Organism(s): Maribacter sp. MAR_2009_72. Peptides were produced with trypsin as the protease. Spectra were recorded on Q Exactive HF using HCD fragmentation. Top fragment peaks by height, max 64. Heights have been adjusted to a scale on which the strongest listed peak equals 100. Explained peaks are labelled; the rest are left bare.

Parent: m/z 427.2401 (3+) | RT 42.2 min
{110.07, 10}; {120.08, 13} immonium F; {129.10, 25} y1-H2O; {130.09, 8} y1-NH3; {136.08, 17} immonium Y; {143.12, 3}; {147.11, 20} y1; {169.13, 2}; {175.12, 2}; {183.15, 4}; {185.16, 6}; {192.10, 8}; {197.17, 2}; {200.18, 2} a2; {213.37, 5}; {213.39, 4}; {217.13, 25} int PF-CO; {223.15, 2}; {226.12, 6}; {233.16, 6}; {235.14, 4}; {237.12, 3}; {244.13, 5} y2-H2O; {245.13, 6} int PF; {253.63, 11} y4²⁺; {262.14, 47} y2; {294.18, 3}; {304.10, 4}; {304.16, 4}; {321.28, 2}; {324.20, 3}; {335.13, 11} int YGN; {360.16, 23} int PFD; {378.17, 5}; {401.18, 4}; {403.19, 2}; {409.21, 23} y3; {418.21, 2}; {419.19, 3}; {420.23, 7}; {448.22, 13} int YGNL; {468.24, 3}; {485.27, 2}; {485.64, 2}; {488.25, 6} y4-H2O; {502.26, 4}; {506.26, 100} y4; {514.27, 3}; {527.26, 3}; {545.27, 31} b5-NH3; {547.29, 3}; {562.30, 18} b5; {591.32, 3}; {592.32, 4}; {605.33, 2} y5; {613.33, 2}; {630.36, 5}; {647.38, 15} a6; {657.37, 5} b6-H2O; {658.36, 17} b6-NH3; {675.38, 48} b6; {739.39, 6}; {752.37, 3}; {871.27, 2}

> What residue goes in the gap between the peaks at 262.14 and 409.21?
Between the peaks lies a gap of 147.07, matching phenylalanine (F), for which the residue mass is 147.07.

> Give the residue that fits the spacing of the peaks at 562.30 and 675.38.
The gap amounts to 113.08; the matching residue is leucine or isoleucine (L/I) at residue mass 113.08.

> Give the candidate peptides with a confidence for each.
1. KVYGNLVPFDK (prob. 0.99)

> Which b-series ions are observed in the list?
b5 and b6.

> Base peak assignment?
Assignment for m/z 506.26: y4, i.e. the last 4 residues (PFDK), charge 1+.

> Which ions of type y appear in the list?
y1, y2, y3, y4 and y5.

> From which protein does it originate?
DUF2911 domain-containing protein (SAMN05192545_1618, A0ABY0UEU1, Maribacter dokdonensis), residues 54 to 64.